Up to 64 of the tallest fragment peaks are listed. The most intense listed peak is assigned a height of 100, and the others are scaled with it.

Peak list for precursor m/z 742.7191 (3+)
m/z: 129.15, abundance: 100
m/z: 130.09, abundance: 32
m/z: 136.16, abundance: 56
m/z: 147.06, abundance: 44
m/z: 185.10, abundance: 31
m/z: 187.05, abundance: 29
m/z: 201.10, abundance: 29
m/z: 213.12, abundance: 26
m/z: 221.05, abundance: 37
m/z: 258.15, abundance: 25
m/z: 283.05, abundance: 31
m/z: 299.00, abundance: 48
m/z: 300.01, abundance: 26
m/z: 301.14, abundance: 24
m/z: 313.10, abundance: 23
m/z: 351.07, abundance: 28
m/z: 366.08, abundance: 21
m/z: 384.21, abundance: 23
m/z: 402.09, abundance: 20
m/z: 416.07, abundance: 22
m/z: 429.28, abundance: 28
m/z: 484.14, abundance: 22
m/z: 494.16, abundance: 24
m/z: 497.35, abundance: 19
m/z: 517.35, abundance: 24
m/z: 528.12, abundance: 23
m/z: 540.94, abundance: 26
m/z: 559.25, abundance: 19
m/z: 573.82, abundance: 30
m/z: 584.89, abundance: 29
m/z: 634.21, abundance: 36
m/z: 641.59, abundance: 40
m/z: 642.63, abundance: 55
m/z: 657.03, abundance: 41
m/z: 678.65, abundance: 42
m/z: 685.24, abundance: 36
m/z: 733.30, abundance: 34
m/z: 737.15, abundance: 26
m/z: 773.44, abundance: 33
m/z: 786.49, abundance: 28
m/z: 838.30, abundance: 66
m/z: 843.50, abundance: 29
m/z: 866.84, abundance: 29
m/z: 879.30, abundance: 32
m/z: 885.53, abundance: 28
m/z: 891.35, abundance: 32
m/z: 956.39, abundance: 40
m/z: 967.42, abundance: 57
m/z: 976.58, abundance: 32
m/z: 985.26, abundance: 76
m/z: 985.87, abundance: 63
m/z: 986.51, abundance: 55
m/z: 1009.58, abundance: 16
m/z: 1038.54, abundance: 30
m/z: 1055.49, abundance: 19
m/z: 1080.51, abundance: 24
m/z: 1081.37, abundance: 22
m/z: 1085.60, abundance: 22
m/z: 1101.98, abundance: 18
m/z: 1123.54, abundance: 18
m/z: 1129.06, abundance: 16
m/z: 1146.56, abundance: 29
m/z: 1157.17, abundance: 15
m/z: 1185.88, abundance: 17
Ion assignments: 147.06 is y1, 838.30 is y7, 967.42 is y8, 484.14 is y8²⁺, 1080.51 is y9, 540.94 is y9²⁺, 879.30 is y15²⁺, 985.26 is y17²⁺, 517.35 is b9²⁺, 1146.56 is b10, 573.82 is b10²⁺, 584.89 is b15³⁺, 187.05 is y2-NH3, 129.15 is b2²⁺ or y1-H2O, 136.16 is imm Y
ID: KKPDSQYGELIESYIRDGK
Conf.: high, 90%
PTMs: none; Monoisotopic mass: 2225.1328 Da; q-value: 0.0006; Order not shown by the fragments: P3-D4, S5-E9, S13-I15, R16-G18

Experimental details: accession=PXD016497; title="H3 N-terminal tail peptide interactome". Organism: Xenopus laevis. The study asks why the histone variant H3.3, and in particular its serine 31, is required for Xenopus gastrulation. Biotinylated H3.3 N-terminal tail peptides (wild type, S31A, phospho-mimic S31D) were used as baits in pull-downs from interphase or mitotic Xenopus egg extracts to identify proteins attracted or repelled by the S31 change. The sample: material: egg extract; extract: biotinylated H3.3 N-terminal tail peptide pull-down, streptavidin beads. The proteins had been digested by trypsin. Acquisition: HCD on Orbitrap Fusion. The fragment scans are low resolution (about ±0.5 m/z).